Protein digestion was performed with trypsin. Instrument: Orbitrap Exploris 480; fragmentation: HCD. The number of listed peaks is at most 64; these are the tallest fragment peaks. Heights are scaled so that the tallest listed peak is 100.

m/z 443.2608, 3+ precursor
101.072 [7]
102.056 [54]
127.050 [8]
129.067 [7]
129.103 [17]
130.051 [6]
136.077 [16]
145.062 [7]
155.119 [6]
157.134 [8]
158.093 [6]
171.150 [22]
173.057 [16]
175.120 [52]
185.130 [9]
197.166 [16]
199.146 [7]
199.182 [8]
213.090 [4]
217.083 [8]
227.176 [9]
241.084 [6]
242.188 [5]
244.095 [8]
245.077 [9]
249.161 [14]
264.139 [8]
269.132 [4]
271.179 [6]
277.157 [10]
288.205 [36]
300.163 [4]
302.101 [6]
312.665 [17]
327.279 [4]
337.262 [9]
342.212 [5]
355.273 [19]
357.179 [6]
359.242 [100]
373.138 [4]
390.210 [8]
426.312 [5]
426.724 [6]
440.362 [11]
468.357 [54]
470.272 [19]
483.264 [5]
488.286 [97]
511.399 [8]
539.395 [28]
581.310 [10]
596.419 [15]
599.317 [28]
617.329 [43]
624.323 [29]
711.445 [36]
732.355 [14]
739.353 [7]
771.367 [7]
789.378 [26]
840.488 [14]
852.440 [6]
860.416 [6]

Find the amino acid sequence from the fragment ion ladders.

For the precursor at m/z 443.2608 in charge state 3+, the neutral mass is 1326.761 Da.

y-ion ladder, read starting at the C-terminus, from H2O plus a proton (19.018):
y1 175.120: +156.102 = R
y2 288.205: +113.085 = L/I
y3 359.242: +71.037 = A
y4 488.286: +129.044 = E
y5 617.329: +129.043 = E
y6 732.355: +115.026 = D
y7 789.378: +57.023 = G
y8 860.416: +71.038 = A
Last y -> MH+ (whole peptide): 467.35 = an unresolved gap

The b series goes from the N-terminus, and its starting value is a proton (1.007):
b2 242.188: +241.181 = tentatively K + L/I, order unknown
b3 355.273: +113.085 = L/I
b4 468.357: +113.084 = L/I
b5 539.395: +71.038 = A
b6 596.419: +57.024 = G
b7 711.445: +115.026 = D
b8 840.488: +129.043 = E

Combined: {241.181}LLAGDEEALR. These steps give only the mass of each gap. Each L may be isoleucine.

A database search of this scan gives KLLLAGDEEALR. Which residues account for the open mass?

241.181: KL, 241.179 by calculation
Calculated mass 1326.751 Da; observed 1326.761 Da.

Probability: 99%
What each peak is: 101.072 (AG-28 internal), 102.056 (imm E), 129.067 (AG internal), 145.062 (GD-28 internal), 157.134 (LA-28 internal), 158.093 (y1-17), 173.057 (GD internal), 175.120 (y1), 185.130 (LA internal), 199.182 (LL-28 internal), 217.083 (DE-28 internal), 227.176 (LL internal), 242.188 (b2), 244.095 (AGD internal), 245.077 (DE internal), 271.179 (y2-17), 288.205 (y2), 300.163 (y5-18^2), 302.101 (GDE internal), 327.279 (a3), 337.262 (b3-18), 342.212 (y3-17), 355.273 (b3), 357.179 (LAGD internal), 359.242 (y3), 373.138 (AGDE internal), 440.362 (a4), 468.357 (b4), 470.272 (y4-18), 488.286 (y4), 511.399 (a5), 539.395 (b5), 596.419 (b6), 599.317 (y5-18), 617.329 (y5), 711.445 (b7), 732.355 (y6), 771.367 (y7-18), 789.378 (y7), 840.488 (b8), 860.416 (y8)
Likely also present: VVYLLDPHGASR (3+), giving 199.146 (b2), 390.210 (y4), 624.323 (y6), 739.353 (y7), 852.440 (y8)